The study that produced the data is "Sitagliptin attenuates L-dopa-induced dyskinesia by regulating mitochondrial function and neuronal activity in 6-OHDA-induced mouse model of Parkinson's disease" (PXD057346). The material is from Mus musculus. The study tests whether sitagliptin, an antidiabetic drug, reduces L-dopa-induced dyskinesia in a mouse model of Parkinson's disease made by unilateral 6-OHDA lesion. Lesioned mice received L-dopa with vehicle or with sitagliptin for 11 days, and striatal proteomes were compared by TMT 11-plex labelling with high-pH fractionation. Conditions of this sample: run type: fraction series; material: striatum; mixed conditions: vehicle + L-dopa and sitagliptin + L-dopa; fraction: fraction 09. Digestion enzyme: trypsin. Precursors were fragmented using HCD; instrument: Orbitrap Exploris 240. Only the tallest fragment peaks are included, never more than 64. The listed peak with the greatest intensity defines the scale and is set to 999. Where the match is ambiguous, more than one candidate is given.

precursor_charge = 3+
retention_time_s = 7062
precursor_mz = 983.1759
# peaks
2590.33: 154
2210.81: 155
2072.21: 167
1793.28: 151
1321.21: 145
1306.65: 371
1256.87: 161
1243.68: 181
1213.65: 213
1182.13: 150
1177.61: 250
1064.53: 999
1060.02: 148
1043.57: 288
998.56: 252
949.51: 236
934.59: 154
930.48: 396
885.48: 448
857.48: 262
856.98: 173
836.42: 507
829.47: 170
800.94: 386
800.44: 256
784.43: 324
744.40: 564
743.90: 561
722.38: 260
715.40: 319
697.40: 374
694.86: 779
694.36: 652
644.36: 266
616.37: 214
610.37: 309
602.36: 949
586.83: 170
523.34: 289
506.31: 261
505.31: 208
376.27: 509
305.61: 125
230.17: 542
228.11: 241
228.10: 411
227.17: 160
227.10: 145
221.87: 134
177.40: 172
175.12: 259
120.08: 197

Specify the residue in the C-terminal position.
K, lysine.

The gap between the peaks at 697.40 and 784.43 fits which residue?
The peaks are 87.03 apart, matching serine (S) with residue mass 87.03.

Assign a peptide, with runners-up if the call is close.
(tmt)-IYSENLDLEDSLLQSLTSSSFK(tmt), almost certain

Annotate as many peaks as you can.
ion	m/z
y_1	376.27
y_2	523.34
y_3	610.37
y_4	697.40
y_5	784.43
y_6	885.48
y_7	998.56
y_9	1213.65
b_2	506.31
b_4	722.38
b_5	836.42
b_6	949.51
b_7	1064.53
b_8	1177.61
b_9	1306.65
imm F	120.08
cleaved tag	230.17

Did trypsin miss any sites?
No missed sites.

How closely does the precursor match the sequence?
Error in ppm: -14.3 (calculated m/z 983.1899).

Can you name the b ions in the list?
b2, b4, b5, b6, b7, b8 and b9.